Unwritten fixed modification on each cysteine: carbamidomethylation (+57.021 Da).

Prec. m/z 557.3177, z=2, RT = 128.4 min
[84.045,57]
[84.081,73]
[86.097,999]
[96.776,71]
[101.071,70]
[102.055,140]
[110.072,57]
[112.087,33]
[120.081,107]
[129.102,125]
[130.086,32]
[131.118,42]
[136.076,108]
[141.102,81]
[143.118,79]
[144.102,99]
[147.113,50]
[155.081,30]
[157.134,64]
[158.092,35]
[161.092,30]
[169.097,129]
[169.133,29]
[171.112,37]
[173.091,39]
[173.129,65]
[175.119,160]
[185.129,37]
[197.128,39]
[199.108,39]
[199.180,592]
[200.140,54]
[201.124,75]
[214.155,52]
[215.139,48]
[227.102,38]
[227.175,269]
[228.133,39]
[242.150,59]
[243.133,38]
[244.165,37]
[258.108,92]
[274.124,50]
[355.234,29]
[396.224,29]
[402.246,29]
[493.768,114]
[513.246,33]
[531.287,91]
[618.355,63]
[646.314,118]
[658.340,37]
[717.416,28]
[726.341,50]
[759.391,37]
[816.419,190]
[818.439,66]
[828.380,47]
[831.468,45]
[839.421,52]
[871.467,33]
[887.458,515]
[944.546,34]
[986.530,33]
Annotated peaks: 86.097 is L/I immonium, 199.180 is a_2, 887.458 is y_8, 227.175 is b_2, 816.419 is y_7, 175.119 is y_1, 102.055 is E immonium, 646.314 is y_5, 531.287 is y_4, 143.118 is int GL-CO, 157.134 is int IA-CO, 242.150 is int IAG, 84.045 is E-H2O immonium, 200.140 is int IN-CO, 215.139 is int EI-CO, 228.133 is int IN, 243.133 is int EI, 185.129 is int IA, 171.112 is int GL, 158.092 is y_1-NH3, 112.087 is R-NH3 immonium, 355.234 is b_4, 402.246 is y_3
Ranking:
1. LIAGLDEINR | 0.65
2. LIAGIDEINR | 0.30
The sequence fits with Ile and with Leu.

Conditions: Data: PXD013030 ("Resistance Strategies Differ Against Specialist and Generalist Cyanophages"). Recorded for this sample: organism: Synechococcus; treatment: cyanophage infection. Digestion of the proteins employed trypsin. Data were collected with HCD fragmentation on Q Exactive.